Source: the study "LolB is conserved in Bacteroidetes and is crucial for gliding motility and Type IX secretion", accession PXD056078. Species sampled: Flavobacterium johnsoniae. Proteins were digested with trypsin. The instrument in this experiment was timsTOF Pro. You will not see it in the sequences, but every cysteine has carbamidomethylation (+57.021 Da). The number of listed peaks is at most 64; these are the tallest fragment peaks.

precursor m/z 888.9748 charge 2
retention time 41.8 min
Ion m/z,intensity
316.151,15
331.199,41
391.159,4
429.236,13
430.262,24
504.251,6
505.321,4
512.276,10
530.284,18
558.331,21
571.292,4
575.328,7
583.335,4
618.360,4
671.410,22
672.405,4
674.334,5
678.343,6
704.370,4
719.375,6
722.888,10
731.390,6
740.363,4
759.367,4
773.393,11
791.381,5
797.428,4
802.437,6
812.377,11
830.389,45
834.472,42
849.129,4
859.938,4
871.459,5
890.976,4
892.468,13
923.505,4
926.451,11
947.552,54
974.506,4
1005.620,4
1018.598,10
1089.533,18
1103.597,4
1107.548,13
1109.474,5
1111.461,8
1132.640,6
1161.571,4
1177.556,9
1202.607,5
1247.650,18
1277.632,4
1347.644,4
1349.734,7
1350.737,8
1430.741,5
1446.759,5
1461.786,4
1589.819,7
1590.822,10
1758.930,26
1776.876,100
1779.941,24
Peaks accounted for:
  331.199 y3
  430.262 y4
  558.331 y5
  671.410 y6
  834.472 y7
  947.552 y8
  1018.598 y9
  1132.640 y10
  1247.650 y11
  1461.786 y13
  731.390 y13^2
  1590.822 y14
  316.151 b3
  429.236 b4
  530.284 b5
  759.367 b7
  830.389 b8
  1446.759 b13
  722.888 y13-17^2
  512.276 b5-18
  812.377 b8-18
  926.451 b9-17
  1202.607 b11-17
Shortlist:
* SVELTDNALYIQVPSK (confidence 0.99)
PTMs: none
Chemical formula: C79H129N19O27
Calculated mass: 1775.9305 Da
Explained intensity: 52%
Backbone bonds with an ion: 12 of 15
Taxon: Flavobacterium johnsoniae
Observed mass: 1775.935 Da